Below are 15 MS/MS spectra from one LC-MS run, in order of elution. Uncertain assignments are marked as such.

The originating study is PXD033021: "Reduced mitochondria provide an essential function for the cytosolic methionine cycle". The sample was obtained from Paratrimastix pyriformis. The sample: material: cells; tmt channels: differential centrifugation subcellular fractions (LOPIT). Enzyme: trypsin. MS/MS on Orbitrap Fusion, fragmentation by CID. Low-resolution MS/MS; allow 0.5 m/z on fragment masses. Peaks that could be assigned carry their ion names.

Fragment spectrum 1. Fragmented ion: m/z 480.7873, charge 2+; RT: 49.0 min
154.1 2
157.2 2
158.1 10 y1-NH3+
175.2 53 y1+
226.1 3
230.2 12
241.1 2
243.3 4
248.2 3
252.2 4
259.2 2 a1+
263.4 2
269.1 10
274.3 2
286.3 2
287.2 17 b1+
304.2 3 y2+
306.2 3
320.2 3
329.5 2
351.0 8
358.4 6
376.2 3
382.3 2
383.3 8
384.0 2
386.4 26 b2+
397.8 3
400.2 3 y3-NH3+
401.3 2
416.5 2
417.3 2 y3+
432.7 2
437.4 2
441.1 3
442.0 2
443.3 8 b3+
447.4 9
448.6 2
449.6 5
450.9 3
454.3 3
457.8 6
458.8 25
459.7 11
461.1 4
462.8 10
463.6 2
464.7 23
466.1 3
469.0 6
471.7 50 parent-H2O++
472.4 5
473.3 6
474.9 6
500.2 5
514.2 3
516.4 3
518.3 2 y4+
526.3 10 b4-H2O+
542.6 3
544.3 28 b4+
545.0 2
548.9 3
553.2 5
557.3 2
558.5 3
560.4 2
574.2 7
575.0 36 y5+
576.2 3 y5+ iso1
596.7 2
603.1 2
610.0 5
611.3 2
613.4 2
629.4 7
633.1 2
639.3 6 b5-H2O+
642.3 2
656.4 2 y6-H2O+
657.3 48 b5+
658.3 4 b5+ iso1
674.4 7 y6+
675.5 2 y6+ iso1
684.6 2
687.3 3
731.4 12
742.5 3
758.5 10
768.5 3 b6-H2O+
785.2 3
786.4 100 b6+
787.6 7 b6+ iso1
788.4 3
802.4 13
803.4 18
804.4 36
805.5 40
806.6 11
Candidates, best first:
* [TMT6plex]-GVGTLER | 0.95
Intensity explained: 49%
From protein: Ubiquitin carboxyl-terminal hydrolase 47 (PAPYR_2360, A0ABQ8UT95)
Residues: 499-505

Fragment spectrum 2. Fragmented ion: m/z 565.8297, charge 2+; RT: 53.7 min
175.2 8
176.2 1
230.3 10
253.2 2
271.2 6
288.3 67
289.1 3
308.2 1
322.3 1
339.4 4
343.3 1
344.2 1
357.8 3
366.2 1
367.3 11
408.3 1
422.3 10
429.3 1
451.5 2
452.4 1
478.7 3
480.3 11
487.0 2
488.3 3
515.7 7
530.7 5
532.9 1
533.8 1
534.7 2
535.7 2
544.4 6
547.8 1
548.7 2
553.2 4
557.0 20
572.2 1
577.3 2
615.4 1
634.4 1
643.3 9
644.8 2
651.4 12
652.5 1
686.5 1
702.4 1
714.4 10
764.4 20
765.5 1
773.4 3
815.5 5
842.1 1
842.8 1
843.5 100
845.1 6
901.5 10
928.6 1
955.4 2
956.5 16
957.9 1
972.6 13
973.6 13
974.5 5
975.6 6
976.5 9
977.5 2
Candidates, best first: unknown

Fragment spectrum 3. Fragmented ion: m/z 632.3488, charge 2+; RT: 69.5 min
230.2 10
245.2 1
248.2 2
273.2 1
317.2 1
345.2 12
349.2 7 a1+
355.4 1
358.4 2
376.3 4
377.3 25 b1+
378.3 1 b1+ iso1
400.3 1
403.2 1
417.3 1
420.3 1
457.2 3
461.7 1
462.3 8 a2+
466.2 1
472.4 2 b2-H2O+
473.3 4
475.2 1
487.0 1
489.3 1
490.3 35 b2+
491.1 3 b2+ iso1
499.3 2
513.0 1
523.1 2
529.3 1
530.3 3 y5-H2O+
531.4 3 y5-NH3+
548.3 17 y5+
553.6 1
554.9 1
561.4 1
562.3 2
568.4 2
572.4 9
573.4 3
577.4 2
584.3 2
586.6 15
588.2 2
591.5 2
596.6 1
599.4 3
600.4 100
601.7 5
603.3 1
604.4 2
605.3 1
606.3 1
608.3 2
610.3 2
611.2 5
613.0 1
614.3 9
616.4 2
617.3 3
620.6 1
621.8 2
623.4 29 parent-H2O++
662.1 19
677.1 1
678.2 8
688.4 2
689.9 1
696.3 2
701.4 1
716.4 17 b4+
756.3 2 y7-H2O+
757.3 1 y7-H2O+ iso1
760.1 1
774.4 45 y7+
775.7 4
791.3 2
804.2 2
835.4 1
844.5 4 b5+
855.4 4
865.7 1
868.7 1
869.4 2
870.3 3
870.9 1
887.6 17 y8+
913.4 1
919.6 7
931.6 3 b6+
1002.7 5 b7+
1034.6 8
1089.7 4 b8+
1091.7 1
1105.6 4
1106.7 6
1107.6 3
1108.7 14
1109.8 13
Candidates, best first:
* [TMT6plex]-FIPEQSASR | 0.99
Intensity explained: 39%
From protein: Piwi-like protein (PAPYR_8495, A0ABQ8UHL6)
Residues: 48-56

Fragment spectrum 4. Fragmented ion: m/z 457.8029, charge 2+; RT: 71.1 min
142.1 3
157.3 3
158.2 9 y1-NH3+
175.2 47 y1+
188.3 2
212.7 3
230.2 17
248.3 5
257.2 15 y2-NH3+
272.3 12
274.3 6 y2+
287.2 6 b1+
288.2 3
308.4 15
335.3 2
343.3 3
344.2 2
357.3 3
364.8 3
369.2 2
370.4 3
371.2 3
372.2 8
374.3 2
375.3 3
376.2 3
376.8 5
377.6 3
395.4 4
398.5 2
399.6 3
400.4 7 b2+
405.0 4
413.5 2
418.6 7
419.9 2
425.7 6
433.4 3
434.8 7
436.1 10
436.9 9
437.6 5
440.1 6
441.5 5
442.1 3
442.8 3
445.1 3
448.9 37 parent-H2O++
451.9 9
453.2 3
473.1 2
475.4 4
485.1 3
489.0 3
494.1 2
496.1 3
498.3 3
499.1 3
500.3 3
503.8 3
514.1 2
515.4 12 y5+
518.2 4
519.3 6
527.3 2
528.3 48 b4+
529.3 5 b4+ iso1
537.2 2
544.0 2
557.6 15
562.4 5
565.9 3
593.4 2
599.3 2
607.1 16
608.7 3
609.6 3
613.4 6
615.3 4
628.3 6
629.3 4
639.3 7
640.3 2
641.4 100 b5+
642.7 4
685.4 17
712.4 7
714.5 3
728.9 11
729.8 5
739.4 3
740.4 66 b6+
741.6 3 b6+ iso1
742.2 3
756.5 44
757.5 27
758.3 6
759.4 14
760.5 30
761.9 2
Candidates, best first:
* [TMT6plex]-GLGAIVR | 0.35
* anything else | 0.65

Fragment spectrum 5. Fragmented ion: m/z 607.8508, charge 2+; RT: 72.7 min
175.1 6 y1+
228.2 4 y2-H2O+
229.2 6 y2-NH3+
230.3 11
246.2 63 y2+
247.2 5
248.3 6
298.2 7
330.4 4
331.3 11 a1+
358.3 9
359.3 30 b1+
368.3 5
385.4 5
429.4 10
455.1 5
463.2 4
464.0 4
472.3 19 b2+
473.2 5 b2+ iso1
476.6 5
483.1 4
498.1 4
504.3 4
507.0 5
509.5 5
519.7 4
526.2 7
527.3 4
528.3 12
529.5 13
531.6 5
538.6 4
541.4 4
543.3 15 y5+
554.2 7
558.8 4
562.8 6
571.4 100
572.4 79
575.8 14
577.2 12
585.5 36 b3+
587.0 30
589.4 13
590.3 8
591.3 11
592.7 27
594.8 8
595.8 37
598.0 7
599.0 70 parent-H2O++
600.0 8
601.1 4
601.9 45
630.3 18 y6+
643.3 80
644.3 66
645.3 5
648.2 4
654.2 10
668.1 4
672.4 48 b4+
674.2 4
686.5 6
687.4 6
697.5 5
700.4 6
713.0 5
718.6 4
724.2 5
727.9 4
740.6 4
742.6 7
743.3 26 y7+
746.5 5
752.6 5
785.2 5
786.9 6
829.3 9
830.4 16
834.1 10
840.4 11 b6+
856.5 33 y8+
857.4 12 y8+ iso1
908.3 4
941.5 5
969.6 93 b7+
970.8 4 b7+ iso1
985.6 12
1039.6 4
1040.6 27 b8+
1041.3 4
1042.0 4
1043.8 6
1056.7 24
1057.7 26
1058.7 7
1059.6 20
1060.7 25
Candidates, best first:
* [TMT6plex]-ELLSPAEAR | 0.95
Intensity explained: 35%
From protein: Carboxy-terminal kinesin 2 (PAPYR_1729, A0ABQ8UR52)
Residues: 718-726

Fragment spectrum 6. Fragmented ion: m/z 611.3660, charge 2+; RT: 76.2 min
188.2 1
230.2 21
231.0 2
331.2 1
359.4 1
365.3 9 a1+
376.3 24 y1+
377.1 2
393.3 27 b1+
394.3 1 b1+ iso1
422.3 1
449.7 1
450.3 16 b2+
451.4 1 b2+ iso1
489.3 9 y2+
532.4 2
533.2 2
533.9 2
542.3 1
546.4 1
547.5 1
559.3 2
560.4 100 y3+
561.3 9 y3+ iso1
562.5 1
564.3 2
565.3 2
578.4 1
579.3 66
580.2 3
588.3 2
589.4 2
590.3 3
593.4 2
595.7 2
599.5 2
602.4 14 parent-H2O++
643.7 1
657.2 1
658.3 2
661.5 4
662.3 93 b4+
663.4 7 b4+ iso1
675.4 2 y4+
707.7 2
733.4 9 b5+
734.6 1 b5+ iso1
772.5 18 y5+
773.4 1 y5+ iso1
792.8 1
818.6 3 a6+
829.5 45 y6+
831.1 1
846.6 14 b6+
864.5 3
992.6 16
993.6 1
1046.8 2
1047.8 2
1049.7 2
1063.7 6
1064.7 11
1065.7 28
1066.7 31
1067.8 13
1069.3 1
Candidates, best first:
* [TMT6plex]-YGPDALK[TMT6plex] | 0.99
Intensity explained: 61%
From protein: Oligoendopeptidase f (PAPYR_5209, A0ABQ8UMJ6)
Residues: 232-238

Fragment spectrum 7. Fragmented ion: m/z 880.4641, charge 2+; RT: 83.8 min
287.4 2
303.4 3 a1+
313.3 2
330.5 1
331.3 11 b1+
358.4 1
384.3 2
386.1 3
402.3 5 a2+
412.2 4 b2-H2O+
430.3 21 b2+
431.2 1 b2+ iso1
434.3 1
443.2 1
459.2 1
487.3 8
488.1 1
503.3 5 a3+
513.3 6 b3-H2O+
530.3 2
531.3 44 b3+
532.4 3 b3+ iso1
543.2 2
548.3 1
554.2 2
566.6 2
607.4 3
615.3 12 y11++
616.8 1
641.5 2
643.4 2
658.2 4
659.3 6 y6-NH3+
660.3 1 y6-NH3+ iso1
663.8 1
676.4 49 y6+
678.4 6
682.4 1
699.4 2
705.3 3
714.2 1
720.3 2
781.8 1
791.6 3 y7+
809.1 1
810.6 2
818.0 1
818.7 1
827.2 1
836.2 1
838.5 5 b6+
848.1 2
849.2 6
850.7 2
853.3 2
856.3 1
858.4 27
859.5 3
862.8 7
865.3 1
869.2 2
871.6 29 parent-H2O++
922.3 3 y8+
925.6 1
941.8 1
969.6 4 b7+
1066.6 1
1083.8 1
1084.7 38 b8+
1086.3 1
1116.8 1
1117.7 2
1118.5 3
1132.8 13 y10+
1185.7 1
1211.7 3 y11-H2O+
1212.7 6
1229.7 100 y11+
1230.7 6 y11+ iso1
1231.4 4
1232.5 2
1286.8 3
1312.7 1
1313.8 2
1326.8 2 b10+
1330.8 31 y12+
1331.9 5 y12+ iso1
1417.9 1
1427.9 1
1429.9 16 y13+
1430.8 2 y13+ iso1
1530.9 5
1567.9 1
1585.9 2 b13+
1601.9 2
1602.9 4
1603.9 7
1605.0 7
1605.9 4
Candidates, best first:
* [TMT6plex]-TVTPPLMDQNTASR | 0.99
Intensity explained: 70%
From protein: Sec16 Sec23-binding domain-containing protein (PAPYR_5208, A0ABQ8ULS4)
Residues: 1037-1050

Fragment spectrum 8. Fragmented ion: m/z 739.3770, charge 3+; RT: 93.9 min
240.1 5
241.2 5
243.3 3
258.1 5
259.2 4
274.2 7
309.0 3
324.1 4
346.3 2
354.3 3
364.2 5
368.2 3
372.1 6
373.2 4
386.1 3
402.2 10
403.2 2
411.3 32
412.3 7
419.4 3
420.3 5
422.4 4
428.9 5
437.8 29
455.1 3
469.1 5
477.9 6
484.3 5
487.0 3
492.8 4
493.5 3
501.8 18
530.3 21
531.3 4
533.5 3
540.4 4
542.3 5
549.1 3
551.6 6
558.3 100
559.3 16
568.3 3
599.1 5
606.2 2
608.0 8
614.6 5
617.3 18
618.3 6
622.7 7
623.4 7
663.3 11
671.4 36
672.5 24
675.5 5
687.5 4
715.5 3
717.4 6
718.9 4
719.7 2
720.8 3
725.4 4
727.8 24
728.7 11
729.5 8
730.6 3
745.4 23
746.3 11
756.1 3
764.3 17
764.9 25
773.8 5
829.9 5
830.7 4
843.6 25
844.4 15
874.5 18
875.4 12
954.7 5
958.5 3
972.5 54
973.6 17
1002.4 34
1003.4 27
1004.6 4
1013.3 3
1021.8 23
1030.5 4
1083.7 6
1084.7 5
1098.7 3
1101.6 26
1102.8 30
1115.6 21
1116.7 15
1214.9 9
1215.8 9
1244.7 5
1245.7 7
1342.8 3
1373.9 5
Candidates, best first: unknown

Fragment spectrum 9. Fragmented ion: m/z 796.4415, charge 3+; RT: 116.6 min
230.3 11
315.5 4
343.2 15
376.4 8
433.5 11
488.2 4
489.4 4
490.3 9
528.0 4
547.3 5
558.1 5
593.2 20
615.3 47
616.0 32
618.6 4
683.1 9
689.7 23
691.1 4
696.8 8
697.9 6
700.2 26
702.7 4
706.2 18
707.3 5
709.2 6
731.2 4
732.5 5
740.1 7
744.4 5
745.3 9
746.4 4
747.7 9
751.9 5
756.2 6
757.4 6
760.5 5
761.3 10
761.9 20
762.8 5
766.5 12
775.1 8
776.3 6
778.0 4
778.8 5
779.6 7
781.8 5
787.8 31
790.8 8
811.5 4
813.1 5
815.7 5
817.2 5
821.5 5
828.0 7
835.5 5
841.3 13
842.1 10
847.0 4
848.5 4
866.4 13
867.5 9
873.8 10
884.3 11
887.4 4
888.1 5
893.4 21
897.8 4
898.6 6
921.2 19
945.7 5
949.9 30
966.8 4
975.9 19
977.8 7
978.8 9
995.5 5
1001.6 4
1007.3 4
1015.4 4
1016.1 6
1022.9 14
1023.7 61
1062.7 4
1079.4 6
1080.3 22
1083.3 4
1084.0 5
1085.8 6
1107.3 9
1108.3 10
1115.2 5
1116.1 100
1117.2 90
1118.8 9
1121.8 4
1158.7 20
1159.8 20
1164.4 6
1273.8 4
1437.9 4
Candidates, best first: unassigned

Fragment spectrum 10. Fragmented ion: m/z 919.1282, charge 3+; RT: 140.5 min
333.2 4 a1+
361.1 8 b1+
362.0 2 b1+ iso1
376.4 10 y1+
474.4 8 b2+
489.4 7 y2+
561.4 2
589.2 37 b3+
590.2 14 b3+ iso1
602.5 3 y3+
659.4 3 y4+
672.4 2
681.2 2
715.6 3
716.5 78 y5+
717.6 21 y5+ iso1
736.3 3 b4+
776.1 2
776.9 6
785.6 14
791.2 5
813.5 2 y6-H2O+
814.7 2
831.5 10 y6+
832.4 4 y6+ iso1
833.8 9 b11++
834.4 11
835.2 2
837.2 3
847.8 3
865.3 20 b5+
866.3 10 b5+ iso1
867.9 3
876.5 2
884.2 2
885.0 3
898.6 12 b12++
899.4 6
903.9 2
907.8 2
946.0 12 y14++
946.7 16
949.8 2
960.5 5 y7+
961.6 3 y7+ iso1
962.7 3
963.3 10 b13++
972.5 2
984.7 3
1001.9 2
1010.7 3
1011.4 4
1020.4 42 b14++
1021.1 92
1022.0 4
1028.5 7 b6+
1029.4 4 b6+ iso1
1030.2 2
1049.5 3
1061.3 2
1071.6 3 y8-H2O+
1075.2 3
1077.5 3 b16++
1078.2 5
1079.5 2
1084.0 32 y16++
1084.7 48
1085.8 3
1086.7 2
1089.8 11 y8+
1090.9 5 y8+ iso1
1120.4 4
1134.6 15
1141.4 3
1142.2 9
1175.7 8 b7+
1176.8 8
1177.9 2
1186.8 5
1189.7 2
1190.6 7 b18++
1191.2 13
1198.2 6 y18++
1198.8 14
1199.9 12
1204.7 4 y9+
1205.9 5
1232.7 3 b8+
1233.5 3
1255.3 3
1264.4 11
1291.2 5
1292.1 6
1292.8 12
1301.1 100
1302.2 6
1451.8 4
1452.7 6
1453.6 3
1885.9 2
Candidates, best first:
* [TMT6plex]-MIDFEYFGYRDEEDGGLLK[TMT6plex] | 0.99
Intensity explained: 44%
From protein: Pre-mRNA-splicing factor ISY1 (PAPYR_3572, A0ABQ8ULX5)
Residues: 143-161

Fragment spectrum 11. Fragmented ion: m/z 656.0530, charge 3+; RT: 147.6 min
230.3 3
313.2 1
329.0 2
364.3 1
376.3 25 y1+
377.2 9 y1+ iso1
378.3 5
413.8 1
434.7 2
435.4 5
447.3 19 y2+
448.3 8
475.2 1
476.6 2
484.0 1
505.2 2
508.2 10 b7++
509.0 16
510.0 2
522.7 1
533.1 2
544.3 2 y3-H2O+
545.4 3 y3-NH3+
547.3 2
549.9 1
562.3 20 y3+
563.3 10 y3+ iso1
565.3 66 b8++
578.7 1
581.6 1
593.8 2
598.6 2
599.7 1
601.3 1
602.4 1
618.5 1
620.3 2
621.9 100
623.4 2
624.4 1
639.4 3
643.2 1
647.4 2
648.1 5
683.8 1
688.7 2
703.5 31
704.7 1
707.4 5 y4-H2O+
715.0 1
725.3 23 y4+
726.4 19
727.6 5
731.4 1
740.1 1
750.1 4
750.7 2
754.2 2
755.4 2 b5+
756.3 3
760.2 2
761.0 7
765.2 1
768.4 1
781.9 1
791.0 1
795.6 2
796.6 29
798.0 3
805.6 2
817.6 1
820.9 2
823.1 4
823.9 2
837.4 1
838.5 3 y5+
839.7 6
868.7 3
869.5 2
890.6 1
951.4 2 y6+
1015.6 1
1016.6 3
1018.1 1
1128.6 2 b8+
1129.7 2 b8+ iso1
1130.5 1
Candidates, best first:
* [TMT6plex]-TNPNVLFLLYDAK[TMT6plex] | 0.99
Intensity explained: 38%
From protein: General stress protein FMN-binding split barrel domain-containing protein (PAPYR_4205, A0ABQ8UKS6)
Residues: 61-73

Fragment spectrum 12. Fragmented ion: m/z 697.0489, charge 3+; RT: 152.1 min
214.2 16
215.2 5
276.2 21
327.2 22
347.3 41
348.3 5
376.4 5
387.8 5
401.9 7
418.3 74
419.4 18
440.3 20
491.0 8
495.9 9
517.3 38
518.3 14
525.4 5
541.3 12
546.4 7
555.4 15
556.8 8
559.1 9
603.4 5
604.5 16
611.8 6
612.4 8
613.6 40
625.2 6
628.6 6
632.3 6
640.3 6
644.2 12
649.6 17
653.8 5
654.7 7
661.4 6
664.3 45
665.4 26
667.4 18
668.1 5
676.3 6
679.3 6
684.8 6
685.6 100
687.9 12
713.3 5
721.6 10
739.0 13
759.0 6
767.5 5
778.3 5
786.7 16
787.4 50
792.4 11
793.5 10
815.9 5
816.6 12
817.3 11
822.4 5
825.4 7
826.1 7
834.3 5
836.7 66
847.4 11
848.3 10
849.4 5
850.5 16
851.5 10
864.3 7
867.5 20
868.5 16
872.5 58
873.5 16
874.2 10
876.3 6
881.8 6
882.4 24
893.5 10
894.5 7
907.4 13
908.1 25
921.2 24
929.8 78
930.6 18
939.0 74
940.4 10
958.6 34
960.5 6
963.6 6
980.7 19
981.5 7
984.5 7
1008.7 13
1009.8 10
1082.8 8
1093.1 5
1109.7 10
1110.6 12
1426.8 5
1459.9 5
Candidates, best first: unidentified

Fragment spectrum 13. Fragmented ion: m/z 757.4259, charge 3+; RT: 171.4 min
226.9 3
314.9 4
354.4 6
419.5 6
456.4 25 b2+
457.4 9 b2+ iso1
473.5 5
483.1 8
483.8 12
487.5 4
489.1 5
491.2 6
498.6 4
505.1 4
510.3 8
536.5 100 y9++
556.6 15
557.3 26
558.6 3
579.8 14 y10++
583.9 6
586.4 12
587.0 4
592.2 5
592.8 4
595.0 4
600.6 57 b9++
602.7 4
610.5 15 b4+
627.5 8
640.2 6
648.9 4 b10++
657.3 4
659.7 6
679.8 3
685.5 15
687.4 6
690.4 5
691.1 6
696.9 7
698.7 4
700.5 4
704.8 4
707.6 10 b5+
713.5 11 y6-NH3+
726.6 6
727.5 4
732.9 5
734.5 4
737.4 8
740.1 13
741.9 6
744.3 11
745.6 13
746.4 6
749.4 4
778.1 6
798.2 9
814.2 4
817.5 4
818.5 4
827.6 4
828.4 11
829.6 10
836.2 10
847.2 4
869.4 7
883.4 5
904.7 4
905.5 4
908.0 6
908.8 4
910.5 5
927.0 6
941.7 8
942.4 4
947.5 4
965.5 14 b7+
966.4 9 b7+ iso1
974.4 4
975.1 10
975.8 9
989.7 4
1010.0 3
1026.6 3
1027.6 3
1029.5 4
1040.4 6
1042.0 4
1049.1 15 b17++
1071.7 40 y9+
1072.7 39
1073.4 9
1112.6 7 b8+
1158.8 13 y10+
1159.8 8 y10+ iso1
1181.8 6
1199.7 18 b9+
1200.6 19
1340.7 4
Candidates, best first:
* [TMT6plex]-LLPGPEEFSPPFELVLTR | 0.90
Intensity explained: 39%
From protein: Uncharacterized protein (PAPYR_6422, A0ABQ8UIZ5)
Residues: 295-312

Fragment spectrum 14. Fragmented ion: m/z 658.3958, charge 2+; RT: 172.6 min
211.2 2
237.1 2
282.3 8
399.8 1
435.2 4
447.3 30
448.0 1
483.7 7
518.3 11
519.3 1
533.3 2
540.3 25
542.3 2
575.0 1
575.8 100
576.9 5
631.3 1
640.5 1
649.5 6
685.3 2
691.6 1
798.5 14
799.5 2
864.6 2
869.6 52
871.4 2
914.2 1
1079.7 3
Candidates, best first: none found

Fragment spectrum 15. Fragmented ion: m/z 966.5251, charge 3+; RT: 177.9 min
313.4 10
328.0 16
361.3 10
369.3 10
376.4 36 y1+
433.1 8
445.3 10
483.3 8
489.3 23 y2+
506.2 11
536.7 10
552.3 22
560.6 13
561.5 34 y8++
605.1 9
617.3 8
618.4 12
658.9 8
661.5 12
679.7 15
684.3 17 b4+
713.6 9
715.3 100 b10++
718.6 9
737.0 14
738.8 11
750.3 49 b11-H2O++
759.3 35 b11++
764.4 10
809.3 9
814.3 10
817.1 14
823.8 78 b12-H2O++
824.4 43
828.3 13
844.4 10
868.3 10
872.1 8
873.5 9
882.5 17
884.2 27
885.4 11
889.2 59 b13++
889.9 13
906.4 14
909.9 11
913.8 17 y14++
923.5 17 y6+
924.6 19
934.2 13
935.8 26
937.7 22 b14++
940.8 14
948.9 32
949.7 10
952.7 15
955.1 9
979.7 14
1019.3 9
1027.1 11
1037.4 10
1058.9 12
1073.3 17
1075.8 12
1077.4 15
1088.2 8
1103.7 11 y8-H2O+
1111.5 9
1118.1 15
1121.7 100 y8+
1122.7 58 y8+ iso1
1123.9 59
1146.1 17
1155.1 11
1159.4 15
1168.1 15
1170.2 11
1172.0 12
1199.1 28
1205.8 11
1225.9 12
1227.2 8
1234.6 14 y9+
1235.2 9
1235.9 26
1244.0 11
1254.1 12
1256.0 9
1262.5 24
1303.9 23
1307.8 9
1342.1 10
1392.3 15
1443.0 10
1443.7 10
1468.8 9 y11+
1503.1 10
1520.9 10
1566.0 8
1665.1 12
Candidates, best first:
* [TMT6plex]-EPEVFQIEDLSFLPTGEFTLK[TMT6plex] | 0.90
Intensity explained: 37%
From protein: Uncharacterized protein (PAPYR_3003, A0ABQ8UNL2)
Residues: 38-58